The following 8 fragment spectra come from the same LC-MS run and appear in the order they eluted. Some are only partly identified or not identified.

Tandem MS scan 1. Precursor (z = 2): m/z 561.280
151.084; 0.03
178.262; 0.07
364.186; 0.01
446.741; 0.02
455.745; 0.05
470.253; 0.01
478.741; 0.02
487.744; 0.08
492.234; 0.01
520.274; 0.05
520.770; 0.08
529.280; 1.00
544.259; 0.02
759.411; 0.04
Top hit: not identified
Measured neutral mass: 1120.545 Da

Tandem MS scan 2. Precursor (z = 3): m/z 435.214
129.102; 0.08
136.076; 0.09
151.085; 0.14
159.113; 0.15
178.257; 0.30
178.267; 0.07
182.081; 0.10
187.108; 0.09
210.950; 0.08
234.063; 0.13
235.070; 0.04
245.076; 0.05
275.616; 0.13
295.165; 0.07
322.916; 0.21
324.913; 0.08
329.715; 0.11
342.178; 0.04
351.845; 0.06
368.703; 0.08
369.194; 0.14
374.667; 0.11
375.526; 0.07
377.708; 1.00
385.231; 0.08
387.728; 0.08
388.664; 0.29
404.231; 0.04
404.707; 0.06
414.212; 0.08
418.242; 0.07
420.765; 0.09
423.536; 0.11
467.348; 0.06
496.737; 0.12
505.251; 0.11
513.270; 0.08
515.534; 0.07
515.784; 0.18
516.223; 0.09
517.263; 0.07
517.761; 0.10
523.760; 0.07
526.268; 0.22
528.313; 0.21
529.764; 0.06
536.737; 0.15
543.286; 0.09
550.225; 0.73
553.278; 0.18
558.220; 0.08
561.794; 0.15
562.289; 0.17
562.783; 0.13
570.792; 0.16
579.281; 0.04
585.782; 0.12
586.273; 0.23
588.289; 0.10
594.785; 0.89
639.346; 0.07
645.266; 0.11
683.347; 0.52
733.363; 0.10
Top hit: YDRDPEGKVQP, probability 95%
Formula: C56H86N16O20; Intensity explained: 42%; Protein: Cysteine-rich protein 2 (CRIP2, P52943); Species: Homo sapiens; Measured neutral mass: 1302.620 Da; Residues the ladder does not order: Y1-D2, R3-D4, P5-E6, G7-Q10
Marked peaks:
| m/z | ion |
|---|---|
| 377.71 | y7^2 |
| 594.79 | b10^2 |
| 550.23 | b4 |
| 388.66 | b6^2 |
| 586.27 | b10-NH3^2 |
| 528.31 | y5 |
| 369.19 | y7-NH3^2 |
| 275.62 | b4^2 |
| 585.78 | b10-H2O^2 |
| 136.08 | immonium Y |
| 513.27 | y9^2 |
| 368.70 | y7-H2O^2 |
| 639.35 | y6-H2O |

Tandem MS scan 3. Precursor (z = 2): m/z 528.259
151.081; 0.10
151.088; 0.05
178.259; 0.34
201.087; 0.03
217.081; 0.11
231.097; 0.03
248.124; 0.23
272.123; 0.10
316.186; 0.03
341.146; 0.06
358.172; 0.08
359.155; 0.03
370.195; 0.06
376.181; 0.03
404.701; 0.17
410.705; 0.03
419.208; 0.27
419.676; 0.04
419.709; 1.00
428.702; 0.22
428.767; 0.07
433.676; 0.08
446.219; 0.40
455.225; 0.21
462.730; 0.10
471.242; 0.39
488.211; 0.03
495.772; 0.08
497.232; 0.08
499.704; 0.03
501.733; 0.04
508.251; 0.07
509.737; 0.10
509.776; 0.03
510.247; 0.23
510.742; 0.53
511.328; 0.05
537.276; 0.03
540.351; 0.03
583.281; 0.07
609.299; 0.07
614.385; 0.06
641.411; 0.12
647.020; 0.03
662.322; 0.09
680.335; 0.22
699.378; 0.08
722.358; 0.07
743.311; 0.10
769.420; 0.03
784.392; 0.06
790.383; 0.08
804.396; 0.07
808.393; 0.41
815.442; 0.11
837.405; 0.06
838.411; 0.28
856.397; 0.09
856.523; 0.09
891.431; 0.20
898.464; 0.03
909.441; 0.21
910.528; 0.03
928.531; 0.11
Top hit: ATGQPQPQGTA, probability 85%; alternatively another sequence or form, probability 15%
Formula: C43H70N14O17; Intensity explained: 18%; Protein: Mediator of RNA polymerase II transcription subunit 25 (MED25, Q71SY5); Species: Homo sapiens; Measured neutral mass: 1054.503 Da; Residues the ladder does not order: A1-Q4, G9-A11
Marked peaks:
| m/z | ion |
|---|---|
| 808.39 | b8 |
| 248.12 | y3 |
| 680.34 | b7 |
| 455.23 | b5 |
| 662.32 | b7-H2O |
| 790.38 | b8-H2O |
| 358.17 | b4 |
| 583.28 | b6 |
| 341.15 | b4-NH3 |
| 376.18 | y4 |
| 359.16 | y4-NH3 |

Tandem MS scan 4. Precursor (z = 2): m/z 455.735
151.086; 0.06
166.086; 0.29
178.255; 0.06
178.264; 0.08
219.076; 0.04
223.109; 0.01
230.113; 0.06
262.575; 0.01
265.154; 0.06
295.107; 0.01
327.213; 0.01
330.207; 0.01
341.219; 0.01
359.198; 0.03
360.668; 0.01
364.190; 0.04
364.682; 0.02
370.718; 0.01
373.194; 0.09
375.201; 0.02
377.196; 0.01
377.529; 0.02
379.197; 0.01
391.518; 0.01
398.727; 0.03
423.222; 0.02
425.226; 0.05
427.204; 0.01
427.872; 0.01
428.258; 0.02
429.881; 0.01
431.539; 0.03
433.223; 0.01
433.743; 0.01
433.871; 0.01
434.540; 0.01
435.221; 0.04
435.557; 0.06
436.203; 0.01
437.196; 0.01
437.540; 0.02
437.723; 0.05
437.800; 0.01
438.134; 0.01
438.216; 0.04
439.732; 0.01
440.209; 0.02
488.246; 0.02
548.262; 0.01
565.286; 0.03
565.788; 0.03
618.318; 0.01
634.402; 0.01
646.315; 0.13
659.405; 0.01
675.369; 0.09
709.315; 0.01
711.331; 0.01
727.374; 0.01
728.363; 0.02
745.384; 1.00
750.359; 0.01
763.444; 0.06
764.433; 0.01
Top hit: KSNGTSAVF, probability 70%; alternatively another sequence or form, probability 30%
Measured neutral mass: 909.455 Da
Marked peaks:
| m/z | ion |
|---|---|
| 745.38 | b8 |
| 166.09 | y1 |
| 646.32 | b7 |
| 373.19 | b8^2 |
| 265.15 | y2 |
| 364.19 | b8-H2O^2 |
| 488.25 | b5 |
| 364.68 | b8-NH3^2 |
| 423.22 | y4 |
| 728.36 | b8-NH3 |
| 618.32 | a7 |
| 727.37 | b8-H2O |

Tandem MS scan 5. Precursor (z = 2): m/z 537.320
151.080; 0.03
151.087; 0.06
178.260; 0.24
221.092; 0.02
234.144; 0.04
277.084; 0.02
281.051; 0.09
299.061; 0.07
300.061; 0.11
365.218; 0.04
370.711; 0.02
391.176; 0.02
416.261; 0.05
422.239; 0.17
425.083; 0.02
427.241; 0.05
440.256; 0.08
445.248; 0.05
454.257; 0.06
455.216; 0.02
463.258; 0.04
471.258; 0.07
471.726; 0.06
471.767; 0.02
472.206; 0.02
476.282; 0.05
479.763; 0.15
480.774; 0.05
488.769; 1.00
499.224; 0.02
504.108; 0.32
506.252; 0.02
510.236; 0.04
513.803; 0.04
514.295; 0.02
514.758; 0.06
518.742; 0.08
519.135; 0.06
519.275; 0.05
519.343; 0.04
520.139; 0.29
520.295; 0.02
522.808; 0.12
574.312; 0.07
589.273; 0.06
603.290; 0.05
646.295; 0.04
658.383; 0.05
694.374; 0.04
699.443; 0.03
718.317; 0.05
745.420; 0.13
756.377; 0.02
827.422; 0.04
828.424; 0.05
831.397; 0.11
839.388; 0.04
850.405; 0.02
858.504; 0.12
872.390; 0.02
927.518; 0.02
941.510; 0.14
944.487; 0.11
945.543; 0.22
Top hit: KSLSEIRQL, probability 90%
Formula: C46H84N14O15; Intensity explained: 12%; Protein: Uveal autoantigen with coiled-coil domains and ankyrin repeats (UACA, Q9BZF9); Species: Homo sapiens; Measured neutral mass: 1072.625 Da; Residues the ladder does not order: S4-I6, R7-Q8
Marked peaks:
| m/z | ion |
|---|---|
| 945.54 | y8 |
| 745.42 | y6 |
| 858.50 | y7 |
| 416.26 | y3 |
| 658.38 | b6 |
| 463.26 | b8-NH3^2 |
| 927.52 | y8-H2O |
| 471.77 | b8^2 |

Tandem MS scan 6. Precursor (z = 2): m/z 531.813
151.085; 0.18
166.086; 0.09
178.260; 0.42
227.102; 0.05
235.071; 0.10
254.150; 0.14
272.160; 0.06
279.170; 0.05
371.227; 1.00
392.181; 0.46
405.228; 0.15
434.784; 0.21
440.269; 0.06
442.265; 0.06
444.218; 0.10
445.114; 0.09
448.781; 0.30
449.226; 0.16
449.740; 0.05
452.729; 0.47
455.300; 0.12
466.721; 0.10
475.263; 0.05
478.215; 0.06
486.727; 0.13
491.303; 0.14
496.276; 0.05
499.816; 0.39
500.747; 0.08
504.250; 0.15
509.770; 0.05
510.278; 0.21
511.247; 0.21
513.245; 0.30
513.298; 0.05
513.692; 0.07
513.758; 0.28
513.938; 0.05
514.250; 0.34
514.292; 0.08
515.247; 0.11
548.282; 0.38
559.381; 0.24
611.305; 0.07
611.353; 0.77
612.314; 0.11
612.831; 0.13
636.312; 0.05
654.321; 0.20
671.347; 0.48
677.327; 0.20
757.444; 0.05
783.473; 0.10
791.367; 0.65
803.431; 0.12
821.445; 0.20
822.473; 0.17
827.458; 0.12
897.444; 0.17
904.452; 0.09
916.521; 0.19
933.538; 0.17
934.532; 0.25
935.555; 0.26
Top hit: KIEGFEVLK, probability 50%; alternatively LKEALTQFI, probability 5%; alternatively another sequence or form, probability 45%
More than one sequence is compatible with the scan.
Measured neutral mass: 1061.611 Da
Marked peaks (top candidate):
| m/z | ion |
|---|---|
| 371.23 | b3 |
| 934.53 | y8 |
| 821.45 | y7 |
| 916.52 | b8 |
| 803.43 | b7 |
Probable second peptide in the scan: GTINERPEF (2+), giving y1 166.09, b3 272.16, y3 392.18, b5 515.25, y4 548.28, b6 671.35, y5 677.33, y6 791.37, b8 897.44, y7 904.45

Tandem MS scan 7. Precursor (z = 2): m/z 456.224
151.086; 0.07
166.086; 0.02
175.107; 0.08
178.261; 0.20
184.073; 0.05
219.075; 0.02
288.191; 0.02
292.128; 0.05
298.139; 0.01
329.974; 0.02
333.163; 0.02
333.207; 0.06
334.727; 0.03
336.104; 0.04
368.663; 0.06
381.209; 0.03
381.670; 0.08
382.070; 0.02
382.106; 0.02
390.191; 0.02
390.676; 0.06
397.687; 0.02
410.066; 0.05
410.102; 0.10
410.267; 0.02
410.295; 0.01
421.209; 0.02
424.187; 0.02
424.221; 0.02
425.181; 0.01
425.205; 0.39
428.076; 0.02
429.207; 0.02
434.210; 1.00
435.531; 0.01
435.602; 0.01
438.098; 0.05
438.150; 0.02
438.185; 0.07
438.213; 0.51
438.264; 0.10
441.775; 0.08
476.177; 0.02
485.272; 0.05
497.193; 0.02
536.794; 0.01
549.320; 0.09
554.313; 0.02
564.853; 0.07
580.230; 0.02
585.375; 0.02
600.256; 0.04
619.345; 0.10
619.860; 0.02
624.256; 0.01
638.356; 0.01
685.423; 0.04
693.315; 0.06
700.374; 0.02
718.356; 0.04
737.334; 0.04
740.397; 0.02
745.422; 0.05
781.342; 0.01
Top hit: no reliable match
Measured neutral mass: 910.433 Da

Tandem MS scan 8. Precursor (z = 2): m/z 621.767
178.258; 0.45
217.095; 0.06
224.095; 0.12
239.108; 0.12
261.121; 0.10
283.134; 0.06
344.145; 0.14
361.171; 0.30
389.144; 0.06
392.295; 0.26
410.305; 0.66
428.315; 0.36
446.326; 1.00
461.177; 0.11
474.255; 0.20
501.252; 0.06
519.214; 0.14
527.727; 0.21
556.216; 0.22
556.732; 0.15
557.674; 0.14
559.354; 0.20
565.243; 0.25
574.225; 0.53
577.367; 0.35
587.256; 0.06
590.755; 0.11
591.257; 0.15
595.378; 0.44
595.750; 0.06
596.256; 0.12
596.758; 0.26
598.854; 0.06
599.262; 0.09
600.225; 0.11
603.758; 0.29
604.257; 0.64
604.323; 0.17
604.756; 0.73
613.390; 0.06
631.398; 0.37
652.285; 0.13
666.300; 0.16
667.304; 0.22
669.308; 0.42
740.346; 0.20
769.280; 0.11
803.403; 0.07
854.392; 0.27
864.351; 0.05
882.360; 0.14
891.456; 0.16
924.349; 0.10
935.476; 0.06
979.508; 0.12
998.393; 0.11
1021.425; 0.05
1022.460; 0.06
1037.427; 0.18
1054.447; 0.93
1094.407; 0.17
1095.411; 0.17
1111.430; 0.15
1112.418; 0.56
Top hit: no peptide assigned
Measured neutral mass: 1241.519 Da

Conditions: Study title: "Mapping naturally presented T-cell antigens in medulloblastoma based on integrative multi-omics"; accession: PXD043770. The specimen is from Homo sapiens. Immunopeptidomics atlas of medulloblastoma: HLA class I and class II peptides were immunoprecipitated from tumors of patients and sequenced by LC-MS/MS to find tumor-associated antigens, compared against a benign immunopeptidome database and integrated with transcriptomic and epigenetic data. Each tumor gives HLA class I and, for some, class II eluates, often with repeated injections. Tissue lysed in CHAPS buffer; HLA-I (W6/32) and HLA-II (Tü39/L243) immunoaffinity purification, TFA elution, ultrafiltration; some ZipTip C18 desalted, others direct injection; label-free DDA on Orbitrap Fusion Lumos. Sample conditions: material: brain tumor tissue; clinical group: medulloblastoma; extract: HLA class I immunoprecipitation (W6/32). Peptides analyzed as is, no protease digest. Measured on Orbitrap Fusion Lumos (CID).